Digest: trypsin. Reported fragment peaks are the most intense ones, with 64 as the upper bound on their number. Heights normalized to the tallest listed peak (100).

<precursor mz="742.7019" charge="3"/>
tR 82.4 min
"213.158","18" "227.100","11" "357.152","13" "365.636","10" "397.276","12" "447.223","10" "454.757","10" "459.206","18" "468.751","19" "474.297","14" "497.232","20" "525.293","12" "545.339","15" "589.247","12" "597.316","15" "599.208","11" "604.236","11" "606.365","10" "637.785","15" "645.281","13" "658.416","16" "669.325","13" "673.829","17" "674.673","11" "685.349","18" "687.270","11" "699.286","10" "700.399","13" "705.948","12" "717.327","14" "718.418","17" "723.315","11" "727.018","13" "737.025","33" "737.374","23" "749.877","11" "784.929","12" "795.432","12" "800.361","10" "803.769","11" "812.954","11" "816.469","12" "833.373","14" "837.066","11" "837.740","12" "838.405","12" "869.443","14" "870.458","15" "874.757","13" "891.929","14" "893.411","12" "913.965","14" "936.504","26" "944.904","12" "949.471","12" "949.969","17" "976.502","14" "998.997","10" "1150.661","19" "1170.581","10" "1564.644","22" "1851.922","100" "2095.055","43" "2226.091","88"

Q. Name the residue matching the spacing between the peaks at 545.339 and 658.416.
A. The gap comes to 113.077. The residue that fits is leucine or isoleucine (L/I), residue mass 113.084.

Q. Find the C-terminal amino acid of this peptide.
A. Lysine (K)

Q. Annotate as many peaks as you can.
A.
474.297: y5
545.339: y6 +A
658.416: y7 +L
936.504: y9 +DY
468.751: y9^2+
525.293: y10^2+ +I
1150.661: y11 +T
869.443: y16^2+
1851.922: y17 +N
2095.055: y20 +GSV
604.236: b6
357.152: b4-H2O
687.270: b7-H2O
800.361: b8-H2O
737.025: precursor-NH3^3+
2226.091: precursor
459.206: int. DTIE

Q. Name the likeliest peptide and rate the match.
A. MGSVNDTIEETIDYLAAAGKK
How sure: secure

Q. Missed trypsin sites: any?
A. 1: after K20.